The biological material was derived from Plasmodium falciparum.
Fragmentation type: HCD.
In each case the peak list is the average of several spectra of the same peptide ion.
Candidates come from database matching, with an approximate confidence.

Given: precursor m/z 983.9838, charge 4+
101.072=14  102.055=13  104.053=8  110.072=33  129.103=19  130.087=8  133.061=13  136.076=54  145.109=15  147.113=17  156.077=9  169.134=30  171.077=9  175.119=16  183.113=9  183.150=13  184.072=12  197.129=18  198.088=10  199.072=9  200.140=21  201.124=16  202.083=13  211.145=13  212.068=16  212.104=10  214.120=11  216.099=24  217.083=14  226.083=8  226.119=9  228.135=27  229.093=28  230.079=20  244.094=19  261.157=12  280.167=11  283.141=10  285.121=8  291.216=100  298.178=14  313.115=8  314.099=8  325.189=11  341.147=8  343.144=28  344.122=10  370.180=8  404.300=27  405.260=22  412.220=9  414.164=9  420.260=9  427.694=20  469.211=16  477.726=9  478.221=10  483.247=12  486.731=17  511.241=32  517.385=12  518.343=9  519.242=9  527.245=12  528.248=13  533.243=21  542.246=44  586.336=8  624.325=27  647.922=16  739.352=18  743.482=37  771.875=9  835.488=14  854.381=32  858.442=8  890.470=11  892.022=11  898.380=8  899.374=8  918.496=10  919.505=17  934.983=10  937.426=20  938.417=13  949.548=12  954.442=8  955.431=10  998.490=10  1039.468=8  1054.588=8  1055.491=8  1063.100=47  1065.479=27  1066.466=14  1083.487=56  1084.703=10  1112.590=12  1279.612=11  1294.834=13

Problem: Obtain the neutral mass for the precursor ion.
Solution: The neutral mass is 3931.906 Da, from (m/z − 1.00728) × 4.

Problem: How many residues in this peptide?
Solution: Residue count: 30.

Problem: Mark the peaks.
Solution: immonium Q = 101.072, immonium E = 102.055, immonium M = 104.053, immonium H = 110.072, whole tag = 145.109, internal PV-CO = 169.134, internal VT-H2O = 183.113, internal PI-CO = 183.150, internal NS-H2O = 184.072, internal PV = 197.129, internal TN-H2O = 198.088, internal DT-H2O = 199.072, internal NI-CO = 200.140, internal VT = 201.124, internal NS = 202.083, internal PI = 211.145, internal TN = 216.099, internal DT = 217.083, internal QP = 226.119, internal NI = 228.135, internal PVT-H2O = 280.167, y1 = 291.216, internal PVT = 298.178, internal QPV = 325.189, internal PMN = 343.144, b5^2+ = 370.180, y2 = 404.300, internal PVTN = 412.220, b6^2+ = 427.694, b7-H2O^2+ = 469.211, b7^2+ = 478.221, a3 = 483.247, b3 = 511.241, y3 = 517.385, b8-H2O^2+ = 533.243, b8^2+ = 542.246, b4 = 624.325, y9-H3PO4^2+ = 647.922, b5 = 739.352, y5 = 743.482, y12-H3PO4^2+ = 835.488, b6 = 854.381, y13-H3PO4^2+ = 892.022, b7-H2O = 937.426, b7-H2O isotope = 938.417, b7 = 955.431, a8 = 1055.491, y16-H3PO4^2+ = 1063.100, b8-H2O = 1065.479, b8-NH3 = 1066.466, b8 = 1083.487, y7-H3PO4 = 1084.703, b10 = 1279.612, y9-H3PO4 = 1294.834

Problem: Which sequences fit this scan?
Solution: [+144.1021]-DNHIDDTQPVTNSEPMNINTC[+57.0215]PIK[+144.1021]S[+79.9663]PELLK[+144.1021]
P(correct): 99%
Also possible: none

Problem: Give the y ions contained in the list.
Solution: y1, y2, y3 and y5.

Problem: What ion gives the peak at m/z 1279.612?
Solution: The m/z 1279.612 peak is b10, meaning the first 10 residues (DNHIDDTQPV), charge 1+.

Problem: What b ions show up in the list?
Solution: b3, b4, b5, b6, b7, b8 and b10.